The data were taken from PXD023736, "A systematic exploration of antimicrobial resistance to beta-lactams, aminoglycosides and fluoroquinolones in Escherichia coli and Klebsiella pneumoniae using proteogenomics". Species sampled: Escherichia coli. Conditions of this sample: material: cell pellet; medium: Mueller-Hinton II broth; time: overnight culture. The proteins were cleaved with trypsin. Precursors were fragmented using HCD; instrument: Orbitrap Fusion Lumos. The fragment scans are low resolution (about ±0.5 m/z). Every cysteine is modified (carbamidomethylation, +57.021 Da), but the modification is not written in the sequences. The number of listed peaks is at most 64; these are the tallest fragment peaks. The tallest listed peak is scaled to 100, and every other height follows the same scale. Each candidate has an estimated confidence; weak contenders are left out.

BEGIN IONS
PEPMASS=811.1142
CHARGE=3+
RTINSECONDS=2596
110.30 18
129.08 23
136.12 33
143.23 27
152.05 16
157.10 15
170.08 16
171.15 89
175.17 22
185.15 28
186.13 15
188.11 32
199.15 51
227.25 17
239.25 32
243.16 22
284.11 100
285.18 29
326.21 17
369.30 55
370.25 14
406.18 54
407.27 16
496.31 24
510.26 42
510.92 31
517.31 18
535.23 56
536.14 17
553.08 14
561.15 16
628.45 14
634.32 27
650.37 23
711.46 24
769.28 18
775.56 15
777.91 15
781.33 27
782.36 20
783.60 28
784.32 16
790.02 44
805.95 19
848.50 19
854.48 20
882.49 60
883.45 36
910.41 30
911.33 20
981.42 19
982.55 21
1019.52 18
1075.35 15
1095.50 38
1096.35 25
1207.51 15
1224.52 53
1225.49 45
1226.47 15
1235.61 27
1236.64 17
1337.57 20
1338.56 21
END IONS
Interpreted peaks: y1 +R at 175.17; y5 at 628.45; y11²⁺ at 650.37; b2 +LI at 227.25; b7 at 769.28; b8 +L at 882.49; b9 +H at 1019.52; b9²⁺ at 510.26; b15³⁺ at 553.08; y1-H2O at 157.10; a2 at 199.15; a8 at 854.48; y6 or y13²⁺ at 775.56; imm H at 110.30; b8 M+1 at 883.45
Putative IDs:
1. LIARDEALHLTGTQHM(+15.99)LNLLR | probable, 90%
Modified residues: oxidation on M16 | Elemental formula: C105H179N33O31S | Theoretical neutral mass: 2430.3165 Da | Mass error: +1.7 ppm | Backbone bonds with an ion: 8 of 20 | Protein's organism: Escherichia coli | Measured neutral mass: 2430.321 Da